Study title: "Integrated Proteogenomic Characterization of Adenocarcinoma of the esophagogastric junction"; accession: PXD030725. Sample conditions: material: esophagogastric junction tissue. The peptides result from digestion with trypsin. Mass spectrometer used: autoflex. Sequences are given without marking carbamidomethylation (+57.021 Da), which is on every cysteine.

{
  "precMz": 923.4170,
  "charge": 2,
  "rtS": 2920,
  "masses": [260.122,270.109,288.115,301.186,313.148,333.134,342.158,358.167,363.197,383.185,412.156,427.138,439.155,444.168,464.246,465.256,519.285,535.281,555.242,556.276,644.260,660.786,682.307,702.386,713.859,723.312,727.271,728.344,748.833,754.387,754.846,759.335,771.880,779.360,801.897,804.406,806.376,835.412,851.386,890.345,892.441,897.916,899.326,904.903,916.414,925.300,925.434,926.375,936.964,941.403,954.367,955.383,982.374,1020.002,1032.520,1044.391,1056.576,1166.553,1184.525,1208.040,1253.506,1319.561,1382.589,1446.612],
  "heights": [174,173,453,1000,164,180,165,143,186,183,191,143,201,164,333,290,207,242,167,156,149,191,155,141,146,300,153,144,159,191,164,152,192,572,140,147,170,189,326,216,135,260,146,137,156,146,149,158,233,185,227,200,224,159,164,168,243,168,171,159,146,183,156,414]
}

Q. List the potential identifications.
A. ESAITCEYLDEAYPGK [confident, 99%]

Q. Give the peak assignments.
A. [(260.12, "a3"), (270.11, "b3-18"), (288.12, "b3"), (301.19, "y3"), (383.19, "b4-18"), (464.25, "y4"), (535.28, "y5"), (644.26, "b6-18"), (723.31, "y12^2"), (779.36, "y7"), (806.38, "y14-18^2"), (892.44, "y8"), (954.37, "b8"), (1166.55, "y10-18"), (1184.53, "y10"), (1382.59, "b12")]

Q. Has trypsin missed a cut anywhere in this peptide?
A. Missed sites: 0.

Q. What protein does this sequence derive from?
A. Glutathione S-transferase omega-1 (GSTO1, P78417), residues 85 to 100.

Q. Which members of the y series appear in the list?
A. y3, y4, y5, y7, y8, y10 and y12.

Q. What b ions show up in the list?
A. b3, b8 and b12.